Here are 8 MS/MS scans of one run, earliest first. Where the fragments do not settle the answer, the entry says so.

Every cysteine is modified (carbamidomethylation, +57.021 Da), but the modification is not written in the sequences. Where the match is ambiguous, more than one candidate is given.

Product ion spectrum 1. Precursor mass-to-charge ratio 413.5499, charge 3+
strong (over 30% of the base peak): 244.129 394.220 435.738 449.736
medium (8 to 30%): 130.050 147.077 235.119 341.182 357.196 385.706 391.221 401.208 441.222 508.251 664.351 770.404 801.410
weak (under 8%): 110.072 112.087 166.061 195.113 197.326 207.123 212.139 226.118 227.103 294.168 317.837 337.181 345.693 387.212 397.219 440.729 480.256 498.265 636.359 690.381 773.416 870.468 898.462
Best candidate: PHRPPQGQPPQ (0.90)
Chemical formula: C54H83N19O15
Calculated mass: 1237.6316 Da
Precursor neutral mass: 1237.628 Da
Fragment annotation: 449.736 [b(8)++], 244.129 [y(2)+], 235.119 [b(2)+], 385.706 [b(7)++], 441.222 [b(8)-NH3++], 341.182 [y(3)+], 147.077 [y(1)+], 130.050 [y(1)-NH3+], 770.404 [b(7)+], 391.221 [b(3)+], 357.196 [b(6)++], 508.251 [int PPQGQ], 227.103 [y(2)-NH3+], 898.462 [b(8)+], 498.265 [b(9)++], 195.113 [int PP], 294.168 [int HR], 110.072 [immonium H], 870.468 [a(8)+], 112.087 [immonium R-NH3], 207.123 [a(2)+], 226.118 [y(2)-H2O+], 440.729 [b(8)-H2O++]

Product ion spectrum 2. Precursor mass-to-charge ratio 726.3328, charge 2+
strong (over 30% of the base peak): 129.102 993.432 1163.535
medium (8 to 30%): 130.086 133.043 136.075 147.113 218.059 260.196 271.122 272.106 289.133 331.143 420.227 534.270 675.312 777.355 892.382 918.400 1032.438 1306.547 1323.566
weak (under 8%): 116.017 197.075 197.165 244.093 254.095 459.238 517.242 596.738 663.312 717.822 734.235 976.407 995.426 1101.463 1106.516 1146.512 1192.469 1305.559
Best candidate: KCGLTDNENCLK (0.99)
Chemical formula: C57H98N18O22S2
Calculated mass: 1450.6544 Da
Precursor neutral mass: 1450.651 Da
Fragment annotation: 129.102 [y(1)-H2O+], 1163.535 [y(10)+], 993.432 [y(8)+], 1323.566 [y(11)+], 147.113 [y(1)+], 777.355 [y(6)+], 133.043 [immonium C(cam)], 534.270 [y(4)+], 289.133 [b(2)+], 331.143 [int CGL], 892.382 [y(7)+], 420.227 [y(3)+], 130.086 [y(1)-NH3+], 218.059 [int CG], 272.106 [b(2)-NH3+], 260.196 [y(2)+], 1032.438 [b(9)+], 675.312 [b(6)+], 918.400 [b(8)+], 271.122 [b(2)-H2O+], 1306.547 [y(11)-NH3+], 459.238 [b(4)+], 717.822 [precursor-NH3++], 1192.469 [b(10)+], 1106.516 [y(9)+], 663.312 [y(5)+], 517.242 [y(4)-NH3+], 976.407 [y(8)-NH3+], 1146.512 [y(10)-NH3+], 244.093 [int NE], 596.738 [b(10)++], 1305.559 [b(11)+]

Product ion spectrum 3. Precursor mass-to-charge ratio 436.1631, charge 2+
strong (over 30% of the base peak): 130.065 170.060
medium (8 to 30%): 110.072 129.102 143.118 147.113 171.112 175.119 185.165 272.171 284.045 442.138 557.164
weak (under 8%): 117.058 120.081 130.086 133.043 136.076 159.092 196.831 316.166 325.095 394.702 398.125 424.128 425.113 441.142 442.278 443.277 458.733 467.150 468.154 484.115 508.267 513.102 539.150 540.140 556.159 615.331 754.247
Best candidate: unidentified
Precursor neutral mass: 870.312 Da

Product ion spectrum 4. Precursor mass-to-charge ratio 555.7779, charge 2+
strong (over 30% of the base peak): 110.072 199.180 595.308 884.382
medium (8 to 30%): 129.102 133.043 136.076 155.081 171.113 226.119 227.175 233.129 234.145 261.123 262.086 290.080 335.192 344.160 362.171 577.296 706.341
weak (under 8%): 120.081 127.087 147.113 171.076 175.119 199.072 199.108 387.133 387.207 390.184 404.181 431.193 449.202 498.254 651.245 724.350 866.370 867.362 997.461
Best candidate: LICEPYTSK (0.99)
Chemical formula: C49H79N11O16S
Calculated mass: 1109.5427 Da
Precursor neutral mass: 1109.541 Da
Fragment annotation: 199.180 [a(2)+], 595.308 [y(5)+], 884.382 [y(7)+], 335.192 [y(3)+], 133.043 [immonium C(cam)], 290.080 [int CE], 362.171 [int PYT], 262.086 [int CE-CO], 706.341 [y(6)-H2O+], 227.175 [b(2)+], 136.076 [immonium Y], 577.296 [y(5)-H2O+], 261.123 [int PY], 129.102 [y(1)-H2O+], 344.160 [int PYT-H2O], 233.129 [int PY-CO], 234.145 [y(2)+], 498.254 [y(4)+], 147.113 [y(1)+], 387.133 [int CEP], 449.202 [int PYTS], 997.461 [y(8)+], 724.350 [y(6)+], 867.362 [y(7)-NH3+], 387.207 [b(3)+], 866.370 [y(7)-H2O+]

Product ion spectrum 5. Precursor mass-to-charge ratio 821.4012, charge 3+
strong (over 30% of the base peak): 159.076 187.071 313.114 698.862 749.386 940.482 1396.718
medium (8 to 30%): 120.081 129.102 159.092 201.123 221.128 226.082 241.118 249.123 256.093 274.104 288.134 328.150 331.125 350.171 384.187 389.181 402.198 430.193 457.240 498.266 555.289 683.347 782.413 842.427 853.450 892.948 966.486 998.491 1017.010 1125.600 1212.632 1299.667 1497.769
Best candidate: DASGVTFTWTPSSGKSAVQGPPER (0.99)
Chemical formula: C107H164N30O37
Calculated mass: 2461.1874 Da
Precursor neutral mass: 2461.182 Da
Fragment annotation: 1396.718 [y(14)+], 698.862 [y(14)++], 313.114 [b(4)-H2O+], 159.076 [a(2)+], 187.071 [b(2)+], 749.386 [y(15)++], 940.482 [y(9)+], 555.289 [y(5)+], 159.092 [immonium W], 331.125 [b(4)+], 1017.010 [y(19)++], 683.347 [y(6)+], 1497.769 [y(15)+], 288.134 [int TW], 1125.600 [y(11)+], 249.123 [int TF], 498.266 [y(4)+], 402.198 [a(5)+], 842.427 [y(16)++], 892.948 [y(17)++], 853.450 [y(8)+], 430.193 [b(5)+], 221.128 [int TF-CO], 966.486 [y(18)++], 782.413 [y(7)+], 256.093 [b(3)-H2O+], 201.123 [int VT], 120.081 [immonium F], 1212.632 [y(12)+], 274.104 [b(3)+], 1299.667 [y(13)+], 384.187 [y(3)-NH3+], 389.181 [int TWT], 457.240 [int PSSGK], 350.171 [int TFT]

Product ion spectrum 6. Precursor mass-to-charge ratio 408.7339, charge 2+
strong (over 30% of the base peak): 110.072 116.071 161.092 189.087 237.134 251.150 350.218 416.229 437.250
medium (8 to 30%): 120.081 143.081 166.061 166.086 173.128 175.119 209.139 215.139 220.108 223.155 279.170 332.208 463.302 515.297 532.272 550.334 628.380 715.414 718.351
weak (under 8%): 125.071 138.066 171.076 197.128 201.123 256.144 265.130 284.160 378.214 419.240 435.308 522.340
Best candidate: no reliable match
Precursor neutral mass: 815.453 Da

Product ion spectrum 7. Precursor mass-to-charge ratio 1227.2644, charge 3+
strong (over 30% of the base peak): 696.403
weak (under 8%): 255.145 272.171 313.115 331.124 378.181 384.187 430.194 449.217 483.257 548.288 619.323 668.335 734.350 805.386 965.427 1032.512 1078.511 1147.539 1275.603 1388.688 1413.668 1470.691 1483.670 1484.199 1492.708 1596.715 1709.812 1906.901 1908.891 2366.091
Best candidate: no confident match
Precursor neutral mass: 3678.771 Da

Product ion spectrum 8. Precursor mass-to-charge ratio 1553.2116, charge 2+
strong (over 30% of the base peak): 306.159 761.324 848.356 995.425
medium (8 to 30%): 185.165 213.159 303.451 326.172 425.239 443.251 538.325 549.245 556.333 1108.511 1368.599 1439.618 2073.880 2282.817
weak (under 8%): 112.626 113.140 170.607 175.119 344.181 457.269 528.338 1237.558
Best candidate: VIETLLM(ox)DTPSSYEAAMELFSPDQDMR (0.99)
Chemical formula: C133H209N31O48S3
Calculated mass: 3104.4028 Da
Precursor neutral mass: 3104.409 Da
Fragment annotation: 848.356 [y(7)+], 761.324 [y(6)+], 306.159 [y(2)+], 995.425 [y(8)+], 1108.511 [y(9)+], 2073.880 [y(18)+], 538.325 [b(5)-H2O+], 425.239 [b(4)-H2O+], 549.245 [y(4)+], 326.172 [int IET-H2O], 1368.599 [y(11)+], 1439.618 [y(12)+], 185.165 [a(2)+], 556.333 [b(5)+], 213.159 [b(2)+], 443.251 [b(4)+], 528.338 [a(5)+], 1237.558 [y(10)+], 175.119 [y(1)+], 344.181 [int IET], 457.269 [int IETL]

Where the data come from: Sample from Homo sapiens. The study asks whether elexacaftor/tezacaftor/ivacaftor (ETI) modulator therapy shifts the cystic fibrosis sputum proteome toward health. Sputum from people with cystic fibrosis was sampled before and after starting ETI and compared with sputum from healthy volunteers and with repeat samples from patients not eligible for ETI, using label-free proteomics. Sample conditions: material: sputum. The proteins underwent trypsin digestion. Instrument for these spectra: Q Exactive HF.